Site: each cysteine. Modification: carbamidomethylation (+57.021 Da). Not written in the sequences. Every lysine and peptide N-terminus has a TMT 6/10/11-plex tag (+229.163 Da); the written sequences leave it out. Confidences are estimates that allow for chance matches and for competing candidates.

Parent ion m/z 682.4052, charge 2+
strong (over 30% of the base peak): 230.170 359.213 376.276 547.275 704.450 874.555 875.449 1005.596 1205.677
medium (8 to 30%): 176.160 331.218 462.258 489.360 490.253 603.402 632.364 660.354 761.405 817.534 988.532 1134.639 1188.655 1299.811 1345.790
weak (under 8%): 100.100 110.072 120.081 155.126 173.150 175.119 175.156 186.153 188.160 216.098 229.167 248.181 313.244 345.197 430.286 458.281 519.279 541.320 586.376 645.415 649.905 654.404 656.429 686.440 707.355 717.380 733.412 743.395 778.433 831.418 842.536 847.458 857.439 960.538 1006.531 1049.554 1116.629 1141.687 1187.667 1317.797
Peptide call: EMGLTNLK (confidence 0.99)
PTMs: only the fixed ones
Monoisotopic mass: 1362.7947 Da
Precursor error: +0.9 ppm
Share of listed intensity explained: 74%
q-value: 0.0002
Neutral mass: 1362.796 Da
Interpreted peaks:
cleaved tag: 230.170
b(1): 359.213
y(1): 376.276
b(6): 875.449
y(7): 1005.596
b(3): 547.275
y(4): 704.450
y(6): 874.555
b(4): 660.354
y(3): 603.402
a(1): 331.218
b(2): 490.253
y(2): 489.360
b(5): 761.405
b(7): 988.532
a(4): 632.364
a(2): 462.258
y(5): 817.534
a(7): 960.538
a(6): 847.458
b(6)-H2O: 857.439
b(5)-H2O: 743.395
a(5): 733.412
y(3)-NH3: 586.376
a(3): 519.279
int. TN: 216.098
y(4)-H2O: 686.440

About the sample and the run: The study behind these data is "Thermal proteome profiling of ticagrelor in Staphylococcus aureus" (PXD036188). The material is from Staphylococcus aureus. Experimental condition: tmt mix: ticagrelor doses and temperatures (2D thermal proteome profiling). The proteins were cleaved with trypsin. Spectra from Q Exactive.